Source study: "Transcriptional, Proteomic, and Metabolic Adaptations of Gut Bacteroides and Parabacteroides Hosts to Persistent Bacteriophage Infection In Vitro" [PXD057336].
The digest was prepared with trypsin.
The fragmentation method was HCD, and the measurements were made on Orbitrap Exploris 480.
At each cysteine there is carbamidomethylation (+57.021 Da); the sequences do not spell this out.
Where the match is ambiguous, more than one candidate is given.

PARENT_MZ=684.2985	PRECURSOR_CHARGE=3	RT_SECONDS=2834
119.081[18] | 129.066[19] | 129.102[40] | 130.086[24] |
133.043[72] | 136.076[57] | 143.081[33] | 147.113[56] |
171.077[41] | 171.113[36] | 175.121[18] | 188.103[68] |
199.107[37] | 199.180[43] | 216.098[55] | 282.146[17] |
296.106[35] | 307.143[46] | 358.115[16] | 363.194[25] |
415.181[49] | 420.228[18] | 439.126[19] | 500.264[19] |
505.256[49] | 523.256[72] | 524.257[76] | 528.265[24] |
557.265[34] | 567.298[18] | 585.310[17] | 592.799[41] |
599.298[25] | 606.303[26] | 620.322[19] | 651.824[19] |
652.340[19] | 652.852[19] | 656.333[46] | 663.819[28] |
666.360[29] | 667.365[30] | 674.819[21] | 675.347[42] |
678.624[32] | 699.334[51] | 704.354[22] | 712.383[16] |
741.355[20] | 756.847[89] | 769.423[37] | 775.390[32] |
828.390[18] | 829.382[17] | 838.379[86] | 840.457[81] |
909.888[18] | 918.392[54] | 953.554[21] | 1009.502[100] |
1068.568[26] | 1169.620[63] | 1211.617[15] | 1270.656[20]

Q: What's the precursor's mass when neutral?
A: The neutral mass is 2049.874 Da, from (m/z − 1.00728) × 3.

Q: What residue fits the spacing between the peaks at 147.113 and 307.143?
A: The separation is 160.030, consistent with cysteine (C) with carbamidomethylation at residue mass 160.031.

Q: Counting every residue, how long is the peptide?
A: The peptide is 17 residues long.

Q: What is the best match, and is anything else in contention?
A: NTCYDADTTPHAHFLCK
P(correct): 99%

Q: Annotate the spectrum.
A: {"y1-H2O": 129.102, "y1-NH3": 130.086, "Imm-C(cam)": 133.043, "Imm-Y": 136.076, "y1": 147.113, "internal-TP-CO": 171.113, "a2": 188.103, "internal-TP": 199.107, "b2": 216.098, "y2": 307.143, "b3-H2O": 358.115, "internal-DTTP": 415.181, "y3": 420.228, "internal-CYD": 439.126, "y8^2": 505.256, "y4": 567.298, "y10^2": 606.303, "y11^2": 663.819, "p-NH3^3": 678.624, "y12^2": 699.334, "y5": 704.354, "y13^2": 756.847, "y6": 775.390, "y14-H2O^2": 829.382, "y14^2": 838.379, "y15-NH3^2": 909.888, "y15^2": 918.392, "y8": 1009.502}

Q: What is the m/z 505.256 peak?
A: The peak at m/z 505.256 is assigned to y8^2, which represents the last 8 residues (PHAHFLCK), charge 2+.